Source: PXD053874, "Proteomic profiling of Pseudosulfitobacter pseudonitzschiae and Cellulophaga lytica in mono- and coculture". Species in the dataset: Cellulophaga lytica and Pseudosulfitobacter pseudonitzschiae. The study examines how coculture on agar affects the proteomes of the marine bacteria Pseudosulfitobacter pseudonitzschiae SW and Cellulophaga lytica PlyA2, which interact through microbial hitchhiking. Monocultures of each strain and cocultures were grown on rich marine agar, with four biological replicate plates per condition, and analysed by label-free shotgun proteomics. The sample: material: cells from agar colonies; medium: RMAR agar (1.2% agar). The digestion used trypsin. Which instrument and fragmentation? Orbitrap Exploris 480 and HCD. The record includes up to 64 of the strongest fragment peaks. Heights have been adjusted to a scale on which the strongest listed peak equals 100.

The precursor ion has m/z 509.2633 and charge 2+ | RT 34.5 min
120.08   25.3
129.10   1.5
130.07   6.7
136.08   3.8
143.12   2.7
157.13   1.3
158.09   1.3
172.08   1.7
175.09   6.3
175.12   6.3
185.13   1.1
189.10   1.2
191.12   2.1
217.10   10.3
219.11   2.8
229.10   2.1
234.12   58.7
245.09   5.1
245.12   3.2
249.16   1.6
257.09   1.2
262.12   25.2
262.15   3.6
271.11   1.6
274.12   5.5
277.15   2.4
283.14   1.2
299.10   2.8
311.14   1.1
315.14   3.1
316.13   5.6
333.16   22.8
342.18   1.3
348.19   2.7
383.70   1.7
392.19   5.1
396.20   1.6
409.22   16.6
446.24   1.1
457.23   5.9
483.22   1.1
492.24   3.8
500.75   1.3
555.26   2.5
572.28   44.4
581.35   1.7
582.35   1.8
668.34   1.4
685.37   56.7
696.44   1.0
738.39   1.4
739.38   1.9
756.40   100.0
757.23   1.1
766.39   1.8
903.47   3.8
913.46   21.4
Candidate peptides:
1. NFALYFSR - very high, 99%
Modified residues: none | Calculated monoisotopic mass: 1016.5080 Da | Order taken from the database: none
Identified fragments: 120.08: imm F | 136.08: imm Y | 157.13: int. AL-CO | 158.09: y1-NH3 | 175.12: y1 | 185.13: int. AL | 191.12: int. FA-CO | 219.11: int. FA | 234.12: a2 | 245.09: b2-NH3 | 245.12: y2-NH3 | 249.16: int. LY-CO | 262.12: b2 | 262.15: y2 | 277.15: int. LY | 283.14: int. YF-CO | 311.14: int. YF | 315.14: b3-H2O | 316.13: b3-NH3 | 333.16: b3 | 348.19: int. ALY | 392.19: y3-NH3 | 409.22: y3 | 446.24: b4 | 500.75: parent-NH3++ | 555.26: y4-NH3 | 572.28: y4 | 668.34: y5-NH3 | 685.37: y5 | 738.39: y6-H2O | 739.38: y6-NH3 | 756.40: y6 | 903.47: y7